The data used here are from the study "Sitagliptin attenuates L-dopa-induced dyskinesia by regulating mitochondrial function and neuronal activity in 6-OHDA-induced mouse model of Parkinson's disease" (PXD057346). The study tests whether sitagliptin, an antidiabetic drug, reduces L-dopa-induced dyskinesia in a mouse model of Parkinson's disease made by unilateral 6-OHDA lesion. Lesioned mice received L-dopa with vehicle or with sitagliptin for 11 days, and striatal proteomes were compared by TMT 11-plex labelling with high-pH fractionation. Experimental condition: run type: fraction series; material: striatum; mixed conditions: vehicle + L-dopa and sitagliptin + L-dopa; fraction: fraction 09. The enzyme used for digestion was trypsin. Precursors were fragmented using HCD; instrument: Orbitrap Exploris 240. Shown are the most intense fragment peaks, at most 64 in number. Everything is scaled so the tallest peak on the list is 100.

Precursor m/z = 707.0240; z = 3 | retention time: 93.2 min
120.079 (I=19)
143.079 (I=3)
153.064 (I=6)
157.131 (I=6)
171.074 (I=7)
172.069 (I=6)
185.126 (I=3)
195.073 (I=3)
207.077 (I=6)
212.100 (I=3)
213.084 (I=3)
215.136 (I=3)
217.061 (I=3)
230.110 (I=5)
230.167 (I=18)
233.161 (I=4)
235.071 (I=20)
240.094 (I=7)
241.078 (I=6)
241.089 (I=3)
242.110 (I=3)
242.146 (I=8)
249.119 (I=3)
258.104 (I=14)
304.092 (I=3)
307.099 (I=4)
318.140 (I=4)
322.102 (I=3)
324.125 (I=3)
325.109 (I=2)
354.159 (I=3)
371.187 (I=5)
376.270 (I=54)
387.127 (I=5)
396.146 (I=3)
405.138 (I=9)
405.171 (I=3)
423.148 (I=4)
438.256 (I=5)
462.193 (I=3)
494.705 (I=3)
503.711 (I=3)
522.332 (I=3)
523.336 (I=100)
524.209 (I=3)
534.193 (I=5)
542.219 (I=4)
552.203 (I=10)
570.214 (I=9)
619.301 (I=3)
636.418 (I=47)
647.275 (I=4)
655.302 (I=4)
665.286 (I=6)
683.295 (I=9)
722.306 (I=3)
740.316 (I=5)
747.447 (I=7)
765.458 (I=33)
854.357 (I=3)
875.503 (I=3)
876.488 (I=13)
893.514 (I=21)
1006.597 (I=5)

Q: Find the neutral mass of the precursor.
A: The expression (m/z − 1.00728) × 3 evaluates to 2118.050 Da.

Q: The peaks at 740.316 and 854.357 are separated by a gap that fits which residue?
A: That is a gap of 114.041, so it matches asparagine (N) (residue mass 114.043).

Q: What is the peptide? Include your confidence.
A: {"M(+15.99)SSTFIGNSTAIQELFK(+229.16)": "almost certain, 99%"}

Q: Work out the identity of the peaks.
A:
376.270	y1
523.336	y2
636.418	y3
765.458	y4
893.514	y5
1006.597	y6
235.071	b2
322.102	b3
423.148	b4
570.214	b5
683.295	b6
740.316	b7
854.357	b8
747.447	y4-H2O
875.503	y5-H2O
876.488	y5-NH3
438.256	y5-H2O 2+
171.074	b2-CH4SO
217.061	b2-H2O
258.104	b3-CH4SO
304.092	b3-H2O
405.138	b4-H2O
552.203	b5-H2O
619.301	b6-CH4SO
665.286	b6-H2O
722.306	b7-H2O
207.077	a2
542.219	a5
655.302	a6
157.131	AI-CO internal
172.069	GN internal
185.126	AI internal
242.146	IQ internal
249.119	TF internal
371.187	IQE internal
120.079	F immonium
230.167	cleaved tag

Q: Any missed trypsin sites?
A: No missed sites.

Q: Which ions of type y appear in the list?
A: y1, y2, y3, y4, y5 and y6.

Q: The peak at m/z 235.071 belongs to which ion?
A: The signal at m/z 235.071 corresponds to b2, namely the first 2 residues (MS), charge 1+.